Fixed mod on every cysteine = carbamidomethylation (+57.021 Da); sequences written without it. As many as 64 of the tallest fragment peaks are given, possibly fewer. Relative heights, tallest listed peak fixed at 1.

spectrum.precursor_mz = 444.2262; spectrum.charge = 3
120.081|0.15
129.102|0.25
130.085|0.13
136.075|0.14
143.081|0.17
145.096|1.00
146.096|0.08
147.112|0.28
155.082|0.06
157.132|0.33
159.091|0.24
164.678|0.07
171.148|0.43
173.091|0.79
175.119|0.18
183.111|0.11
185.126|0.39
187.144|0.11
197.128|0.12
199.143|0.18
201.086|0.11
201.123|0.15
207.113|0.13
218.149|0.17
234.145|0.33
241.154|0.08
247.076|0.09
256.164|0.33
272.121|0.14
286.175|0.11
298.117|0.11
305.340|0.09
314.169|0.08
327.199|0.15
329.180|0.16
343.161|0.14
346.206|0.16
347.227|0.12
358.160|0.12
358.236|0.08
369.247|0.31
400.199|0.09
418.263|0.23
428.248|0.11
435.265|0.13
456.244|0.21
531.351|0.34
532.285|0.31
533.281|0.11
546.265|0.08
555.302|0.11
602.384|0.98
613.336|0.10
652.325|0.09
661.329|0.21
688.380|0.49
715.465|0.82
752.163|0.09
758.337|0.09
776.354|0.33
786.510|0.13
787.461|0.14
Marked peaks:
y1: 147.11
y2: 218.15
y3: 346.21
y4: 532.29
y5: 661.33
y6: 776.35
b2: 185.13
b3: 256.16
b4: 327.20
b5: 456.24
y1-H2O: 129.10
y1-NH3: 130.09
y2-NH3: 201.12
y3-NH3: 329.18
y6-H2O: 758.34
b7-H2O: 652.33
a2: 157.13
a5: 428.25
internal AAE: 272.12
internal AAAE: 343.16
Imm-W: 159.09
Top hit: LAAAEVDEWQAK (99%)
Modifications: none; Species: Caenorhabditis elegans; Neutral mass: 1329.657 Da

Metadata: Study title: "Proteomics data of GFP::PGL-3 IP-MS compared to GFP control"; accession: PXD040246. This sample is of Caenorhabditis elegans origin. Enzyme: trypsin. Spectra were recorded on Orbitrap Exploris 480 using HCD fragmentation.